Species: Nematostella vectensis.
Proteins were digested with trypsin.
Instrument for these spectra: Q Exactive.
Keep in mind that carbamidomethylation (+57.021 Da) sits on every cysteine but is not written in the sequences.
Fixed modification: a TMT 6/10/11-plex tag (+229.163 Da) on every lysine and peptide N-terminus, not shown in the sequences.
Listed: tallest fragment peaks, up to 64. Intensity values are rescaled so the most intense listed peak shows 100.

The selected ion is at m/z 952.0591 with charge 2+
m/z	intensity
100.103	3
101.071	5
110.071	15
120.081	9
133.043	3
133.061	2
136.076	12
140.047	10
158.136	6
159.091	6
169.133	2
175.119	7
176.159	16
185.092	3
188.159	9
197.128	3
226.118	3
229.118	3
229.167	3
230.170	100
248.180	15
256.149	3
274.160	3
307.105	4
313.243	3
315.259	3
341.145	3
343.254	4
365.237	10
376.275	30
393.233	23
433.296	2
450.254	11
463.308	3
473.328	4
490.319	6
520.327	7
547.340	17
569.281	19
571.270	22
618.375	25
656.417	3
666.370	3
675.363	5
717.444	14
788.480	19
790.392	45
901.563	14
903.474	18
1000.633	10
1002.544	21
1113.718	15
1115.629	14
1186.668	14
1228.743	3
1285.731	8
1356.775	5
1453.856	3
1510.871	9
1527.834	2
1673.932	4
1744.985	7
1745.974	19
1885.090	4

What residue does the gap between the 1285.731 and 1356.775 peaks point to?
The observed gap, 71.044, agrees with the residue mass of alanine (A), 71.037.

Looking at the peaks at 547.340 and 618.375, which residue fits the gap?
The observed gap, 71.035, agrees with the residue mass of alanine (A), 71.037.

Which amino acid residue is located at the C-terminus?
Lysine (K)

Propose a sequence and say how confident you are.
YGPQDIVIAVAGNK
Confidence in the match: 0.99

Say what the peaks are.
101.071 = immonium Q | 136.076 = immonium Y | 226.118 = internal-PQ | 229.118 = internal-DI | 230.170 = cleaved tag | 341.145 = internal-PQD | 365.237 = a1 | 376.275 = y1 | 393.233 = b1 | 450.254 = b2 | 490.319 = y2 | 547.340 = y3 | 618.375 = y4 | 675.363 = b4 | 717.444 = y5 | 788.480 = y6 | 790.392 = b5 | 901.563 = y7 | 903.474 = b6 | 1000.633 = y8 | 1002.544 = b7 | 1113.718 = y9 | 1115.629 = b8 | 1186.668 = b9 | 1228.743 = y10 | 1285.731 = b10 | 1356.775 = b11 | 1453.856 = y12 | 1510.871 = y13 | 1527.834 = b13

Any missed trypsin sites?
No missed sites.